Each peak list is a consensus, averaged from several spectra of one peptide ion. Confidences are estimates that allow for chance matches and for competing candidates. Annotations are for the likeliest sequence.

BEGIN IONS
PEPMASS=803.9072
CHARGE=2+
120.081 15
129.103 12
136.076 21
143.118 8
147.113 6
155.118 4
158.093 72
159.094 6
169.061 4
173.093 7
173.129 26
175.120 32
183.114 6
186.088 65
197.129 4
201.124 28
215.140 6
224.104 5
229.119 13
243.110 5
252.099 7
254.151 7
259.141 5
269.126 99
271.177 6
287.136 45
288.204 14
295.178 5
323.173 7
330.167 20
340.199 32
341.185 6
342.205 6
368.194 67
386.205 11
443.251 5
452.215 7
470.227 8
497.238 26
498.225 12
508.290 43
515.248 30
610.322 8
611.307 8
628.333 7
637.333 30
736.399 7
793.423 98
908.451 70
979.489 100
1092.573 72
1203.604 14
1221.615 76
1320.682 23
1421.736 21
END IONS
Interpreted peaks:
* 979.489 = y9
* 269.126 = b3-H2O
* 793.423 = y7
* 1221.615 = y11
* 158.093 = a2
* 1092.573 = y10
* 908.451 = y8
* 368.194 = b4-H2O
* 186.088 = b2
* 287.136 = b3
* 508.290 = y4
* 175.120 = y1
* 515.248 = b5
* 637.333 = y5
* 201.124 = internal-TV
* 173.129 = internal-TV-CO
* 497.238 = b5-H2O
* 1320.682 = y12
* 136.076 = imm. Y
* 1421.736 = y13
* 330.167 = internal-TVE
* 1203.604 = y11-H2O
* 288.204 = y2
* 229.119 = internal-VE
* 386.205 = b4
* 611.307 = y11++
* 610.322 = b6-H2O
* 736.399 = y6
* 628.333 = b6
* 173.093 = internal-AT
* 159.094 = a2 isotope
* 342.205 = internal-VEL
* 183.114 = internal-TV-H2O
* 271.177 = y2-NH3
* 259.141 = a3
* 443.251 = internal-TVEL
Rank 1: [Carbamidomethyl]-GATVELADGVEGYLR
Assignment confidence: very high, 99%
Modifications: carbamidomethylation on the N-terminus
Elemental formula: C69H111N19O25
Matched intensity: 88%
Taxon: Escherichia coli

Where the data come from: Origin (species): Escherichia coli. Fragmentation method: HCD.